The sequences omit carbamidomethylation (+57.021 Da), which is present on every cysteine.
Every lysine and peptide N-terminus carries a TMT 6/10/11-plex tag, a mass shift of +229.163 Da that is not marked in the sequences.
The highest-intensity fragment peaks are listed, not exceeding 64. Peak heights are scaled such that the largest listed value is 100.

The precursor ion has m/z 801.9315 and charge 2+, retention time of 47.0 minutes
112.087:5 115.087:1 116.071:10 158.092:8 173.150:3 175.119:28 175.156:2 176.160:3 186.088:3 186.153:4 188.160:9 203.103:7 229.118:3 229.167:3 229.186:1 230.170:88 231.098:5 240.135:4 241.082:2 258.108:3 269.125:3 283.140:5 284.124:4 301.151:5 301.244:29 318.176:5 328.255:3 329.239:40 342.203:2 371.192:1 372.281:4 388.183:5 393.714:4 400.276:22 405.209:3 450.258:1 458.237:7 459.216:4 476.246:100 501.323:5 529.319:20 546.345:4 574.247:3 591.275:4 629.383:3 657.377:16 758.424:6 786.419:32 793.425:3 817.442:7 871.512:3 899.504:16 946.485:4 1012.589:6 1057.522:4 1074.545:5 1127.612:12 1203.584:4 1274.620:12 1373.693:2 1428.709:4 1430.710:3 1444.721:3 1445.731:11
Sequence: VAEQELLDASE[Methyl]R, 90%
Modifications: methylation on E11
Molecular formula: C65[13C]4H116N17[15N]O25
Backbone bonds with an ion: 11 of 11
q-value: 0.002
From protein: Myosin-4 (Myh4, Q5SX39)
Protein positions: 1705-1716
Organism: Mus musculus
Order not shown by the fragments: none
Peak annotations: 476.25 = y(4), 230.17 = cleaved tag, 329.24 = b(1), 786.42 = b(5), 301.24 = a(1), 175.12 = y(1), 400.28 = b(2), 529.32 = b(3), 657.38 = b(4), 899.50 = b(6), 1274.62 = y(11), 1127.61 = b(8), 158.09 = y(1)-NH3, 817.44 = y(7), 203.10 = SE[Methyl]-CO internal, 458.24 = y(4)-H2O, 758.42 = a(5), 1012.59 = b(7), 501.32 = a(3), 1074.55 = y(9), 231.10 = SE[Methyl] internal, 112.09 = immonium R-NH3, 388.18 = y(3)-NH3, 301.15 = y(2)-NH3, 318.18 = y(2), 591.28 = y(5), 1057.52 = y(9)-NH3, 946.49 = y(8), 459.22 = y(4)-NH3, 372.28 = a(2), 1203.58 = y(10), 405.21 = y(3), 629.38 = a(4), 229.12 = LD internal, 258.11 = EQ internal, 574.25 = y(5)-NH3, 793.43 = prec-NH3++, 871.51 = a(6), 342.20 = LLD internal, 371.19 = QEL internal

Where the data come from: Species of origin: Mus musculus. Experimental condition: strain: C57BL/6 background; material: tibialis anterior muscle; health: mixed: healthy and Duchenne muscular dystrophy models; time: 16 weeks of age; multiplexed genotypes: wild type, mdx, mdx52 (3 mice each); fraction: IEF fraction 21. The protein sample was treated with trypsin for digestion. How were the spectra acquired? On Q Exactive, using HCD.